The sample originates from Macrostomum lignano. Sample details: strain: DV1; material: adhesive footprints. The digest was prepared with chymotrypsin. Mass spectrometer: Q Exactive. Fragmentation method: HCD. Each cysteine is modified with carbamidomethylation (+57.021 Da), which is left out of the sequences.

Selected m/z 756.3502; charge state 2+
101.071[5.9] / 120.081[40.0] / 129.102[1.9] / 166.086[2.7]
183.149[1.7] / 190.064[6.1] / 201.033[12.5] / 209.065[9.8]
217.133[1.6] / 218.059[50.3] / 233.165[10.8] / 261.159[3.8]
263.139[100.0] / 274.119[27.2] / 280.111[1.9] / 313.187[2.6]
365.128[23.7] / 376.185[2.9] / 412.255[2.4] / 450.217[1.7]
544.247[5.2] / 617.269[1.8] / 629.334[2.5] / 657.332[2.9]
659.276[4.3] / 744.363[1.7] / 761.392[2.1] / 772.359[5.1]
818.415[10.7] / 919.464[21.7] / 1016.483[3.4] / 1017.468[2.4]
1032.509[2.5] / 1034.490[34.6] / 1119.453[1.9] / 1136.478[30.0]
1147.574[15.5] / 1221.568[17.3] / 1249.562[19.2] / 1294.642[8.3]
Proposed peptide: GCFIDTGNRDLPF
Estimated confidence: near certain
Elemental formula: C66H98N18O21S
Calculated monoisotopic mass: 1510.6875 Da
Bonds covered: 9 of 12
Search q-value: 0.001
Observed mass: 1510.686 Da
Stretches of unproven order: G1-C2, N8-D10
Peak annotations:
F immonium: 120.081
y1: 166.086
a2: 190.064
b2: 218.059
internal FI-CO: 233.165
internal FI: 261.159
y2: 263.139
b3: 365.128
internal FID: 376.185
y5-H2O: 629.334
y6-NH3: 744.363
y6: 761.392
y7: 818.415
y8: 919.464
y9-H2O: 1016.483
y9-NH3: 1017.468
y9: 1034.490
b10-NH3: 1119.453
b10: 1136.478
y10: 1147.574
a11: 1221.568
b11: 1249.562
y11: 1294.642